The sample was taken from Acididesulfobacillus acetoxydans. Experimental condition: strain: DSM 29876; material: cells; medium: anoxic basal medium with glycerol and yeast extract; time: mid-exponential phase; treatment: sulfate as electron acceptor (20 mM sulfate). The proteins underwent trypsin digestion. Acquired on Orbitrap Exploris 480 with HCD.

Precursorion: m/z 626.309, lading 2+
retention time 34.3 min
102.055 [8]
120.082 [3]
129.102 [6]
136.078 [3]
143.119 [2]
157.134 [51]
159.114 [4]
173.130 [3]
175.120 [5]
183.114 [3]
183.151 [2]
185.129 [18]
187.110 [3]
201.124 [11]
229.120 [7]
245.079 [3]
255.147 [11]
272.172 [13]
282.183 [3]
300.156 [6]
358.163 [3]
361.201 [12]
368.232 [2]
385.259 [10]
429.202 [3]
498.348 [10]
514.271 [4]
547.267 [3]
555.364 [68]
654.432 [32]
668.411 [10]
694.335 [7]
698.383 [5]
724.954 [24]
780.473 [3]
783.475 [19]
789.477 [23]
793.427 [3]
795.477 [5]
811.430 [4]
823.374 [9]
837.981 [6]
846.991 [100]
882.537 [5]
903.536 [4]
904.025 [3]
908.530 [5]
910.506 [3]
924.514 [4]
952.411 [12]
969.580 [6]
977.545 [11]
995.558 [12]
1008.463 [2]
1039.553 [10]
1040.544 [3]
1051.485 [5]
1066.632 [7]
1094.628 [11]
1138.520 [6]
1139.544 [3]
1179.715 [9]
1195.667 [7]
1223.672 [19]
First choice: LSVEEFADWR
Estimated probability: 90%
Mods: none
Molecular formula: C57H82N14O18
Explained intensity: 13%
Cleavages seen: 8 of 9
Taxon: Acididesulfobacillus acetoxydans
Order taken from the database: A7-D8
Peaks accounted for:
102.055 [8] "E immonium"
120.082 [3] "F immonium"
129.102 [6] "n/a"
136.078 [3] "n/a"
143.119 [2] "n/a"
157.134 [51] "n/a"
159.114 [4] "n/a"
173.130 [3] "a2"
175.120 [5] "y1"
183.114 [3] "b2-H2O"
183.151 [2] "n/a"
185.129 [18] "n/a"
187.110 [3] "n/a"
201.124 [11] "b2"
229.120 [7] "n/a"
245.079 [3] "n/a"
255.147 [11] "n/a"
272.172 [13] "n/a"
282.183 [3] "b3-H2O"
300.156 [6] "n/a"
358.163 [3] "n/a"
361.201 [12] "y2"
368.232 [2] "n/a"
385.259 [10] "n/a"
429.202 [3] "n/a"
498.348 [10] "n/a"
514.271 [4] "n/a"
547.267 [3] "y4"
555.364 [68] "n/a"
654.432 [32] "n/a"
668.411 [10] "n/a"
694.335 [7] "y5"
698.383 [5] "n/a"
724.954 [24] "n/a"
780.473 [3] "n/a"
783.475 [19] "n/a"
789.477 [23] "n/a"
793.427 [3] "n/a"
795.477 [5] "n/a"
811.430 [4] "n/a"
823.374 [9] "y6"
837.981 [6] "n/a"
846.991 [100] "n/a"
882.537 [5] "n/a"
903.536 [4] "n/a"
904.025 [3] "n/a"
908.530 [5] "n/a"
910.506 [3] "n/a"
924.514 [4] "n/a"
952.411 [12] "y7"
969.580 [6] "n/a"
977.545 [11] "n/a"
995.558 [12] "n/a"
1008.463 [2] "n/a"
1039.553 [10] "n/a"
1040.544 [3] "n/a"
1051.485 [5] "y8"
1066.632 [7] "n/a"
1094.628 [11] "n/a"
1138.520 [6] "y9"
1139.544 [3] "n/a"
1179.715 [9] "n/a"
1195.667 [7] "n/a"
1223.672 [19] "n/a"